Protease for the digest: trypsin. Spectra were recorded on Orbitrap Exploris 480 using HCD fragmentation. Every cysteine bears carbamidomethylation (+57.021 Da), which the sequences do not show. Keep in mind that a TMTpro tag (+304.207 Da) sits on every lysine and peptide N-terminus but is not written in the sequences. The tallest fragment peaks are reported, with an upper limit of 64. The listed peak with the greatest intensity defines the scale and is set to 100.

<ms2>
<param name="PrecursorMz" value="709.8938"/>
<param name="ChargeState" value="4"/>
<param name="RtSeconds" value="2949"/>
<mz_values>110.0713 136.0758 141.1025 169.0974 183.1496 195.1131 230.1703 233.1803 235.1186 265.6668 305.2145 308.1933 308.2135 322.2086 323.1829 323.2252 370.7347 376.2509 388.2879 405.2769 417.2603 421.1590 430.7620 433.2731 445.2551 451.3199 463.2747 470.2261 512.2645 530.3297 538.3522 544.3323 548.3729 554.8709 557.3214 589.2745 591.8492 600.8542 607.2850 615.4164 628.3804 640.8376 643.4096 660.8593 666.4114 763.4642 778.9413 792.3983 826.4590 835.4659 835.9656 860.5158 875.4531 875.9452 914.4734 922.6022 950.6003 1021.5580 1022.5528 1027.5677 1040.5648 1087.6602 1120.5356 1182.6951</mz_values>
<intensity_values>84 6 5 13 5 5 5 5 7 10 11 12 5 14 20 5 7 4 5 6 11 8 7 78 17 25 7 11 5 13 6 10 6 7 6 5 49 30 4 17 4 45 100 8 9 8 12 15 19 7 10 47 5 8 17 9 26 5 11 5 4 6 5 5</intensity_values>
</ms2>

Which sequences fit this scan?
QPLPPLHPAVSDPRS(+79.97)PPSQK, very likely

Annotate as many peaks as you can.
110.07 (Imm-H) | 141.10 (internal PA-CO) | 169.10 (internal PA) | 195.11 (internal PP) | 235.12 (internal HP) | 305.21 (cleaved tag) | 405.28 (a1) | 421.16 (internal PRS(+79.97)) | 430.76 (y5²⁺) | 433.27 (b1) | 445.26 (internal PPLH) | 451.32 (y1) | 470.23 (internal PAVSD) | 530.33 (b2) | 544.33 (b7²⁺) | 591.85 (y8-H3PO4²⁺) | 615.42 (a3) | 628.38 (b9²⁺) | 640.84 (y8²⁺) | 643.41 (b3) | 666.41 (y3) | 763.46 (y4) | 778.94 (b12²⁺) | 826.46 (y13-H3PO4²⁺) | 860.52 (y5) | 875.45 (y13²⁺) | 922.60 (a6) | 950.60 (b6) | 1087.66 (b7) | 1182.70 (y8-H3PO4)

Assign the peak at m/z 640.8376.
m/z 640.8376 = y8²⁺; the last 8 residues (PRSPPSQK), charge 2+.

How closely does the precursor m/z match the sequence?
From the calculated m/z, 709.8896, an error of +5.9 ppm follows.

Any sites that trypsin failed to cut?
It contains 1, located after R14.